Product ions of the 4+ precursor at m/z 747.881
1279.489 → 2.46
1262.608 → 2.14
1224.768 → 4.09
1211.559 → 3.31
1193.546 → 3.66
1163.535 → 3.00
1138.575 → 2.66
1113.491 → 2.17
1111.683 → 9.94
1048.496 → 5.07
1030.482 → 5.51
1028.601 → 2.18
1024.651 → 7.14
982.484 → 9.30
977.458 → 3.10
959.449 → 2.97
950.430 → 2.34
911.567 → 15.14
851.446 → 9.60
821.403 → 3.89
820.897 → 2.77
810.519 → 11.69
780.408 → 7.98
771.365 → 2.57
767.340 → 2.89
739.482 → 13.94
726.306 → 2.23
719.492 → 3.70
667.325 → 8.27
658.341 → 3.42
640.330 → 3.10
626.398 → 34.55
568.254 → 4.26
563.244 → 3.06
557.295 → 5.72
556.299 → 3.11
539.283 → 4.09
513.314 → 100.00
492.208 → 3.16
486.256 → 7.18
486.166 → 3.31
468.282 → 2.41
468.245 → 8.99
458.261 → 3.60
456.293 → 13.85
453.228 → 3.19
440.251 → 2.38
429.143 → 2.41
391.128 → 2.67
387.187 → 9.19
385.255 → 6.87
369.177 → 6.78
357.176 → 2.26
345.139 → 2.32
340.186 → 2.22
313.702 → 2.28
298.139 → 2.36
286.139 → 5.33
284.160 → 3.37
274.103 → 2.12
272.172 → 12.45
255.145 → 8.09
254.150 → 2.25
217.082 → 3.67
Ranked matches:
1. GLDTVATGDFAYYDQM(+15.99)LSLTALLGALPR: very high
Modified residues: oxidation on M16
Molecular formula: C134H210N32O43S
Explained intensity: 75%
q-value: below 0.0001
Protein's organism: Cupriavidus necator
Stretches of unproven order: G1-D3, G8-F10, Y13-M16, P27-R28
Explained peaks:
- 217.082: DT internal
- 255.145: y2-NH3
- 272.172: y2
- 274.103: TGD internal
- 286.139: b3
- 313.702: y6++
- 345.139: ATGD internal
- 369.177: b4-H2O
- 385.255: y3
- 387.187: b4
- 391.128: DQM(+15.99) internal
- 456.293: y4
- 458.261: a5
- 468.245: b5-H2O
- 486.256: b5
- 513.314: y5
- 539.283: b6-H2O
- 557.295: b6
- 626.398: y6
- 640.330: b7-H2O
- 658.341: b7
- 739.482: y7
- 810.519: y8
- 911.567: y9
- 959.449: b10-H2O
- 977.458: b10
- 1024.651: y10
- 1030.482: b11-H2O
- 1048.496: b11
- 1111.683: y11
- 1193.546: b12-H2O
- 1211.559: b12
- 1224.768: y12

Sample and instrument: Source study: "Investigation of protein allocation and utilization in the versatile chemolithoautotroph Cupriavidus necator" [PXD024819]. The sample was obtained from Cupriavidus necator H16. The sample: strain: H16 (DSM 428); genome: GCA_000009285.2; material: whole cells; setting: chemostat steady state; medium: minimal medium, ammonium limitation (fructose carbon source); dilution rate: 0.25 per hour. The digesting enzyme was trypsin. Instrument = Q Exactive HF; fragmentation = HCD.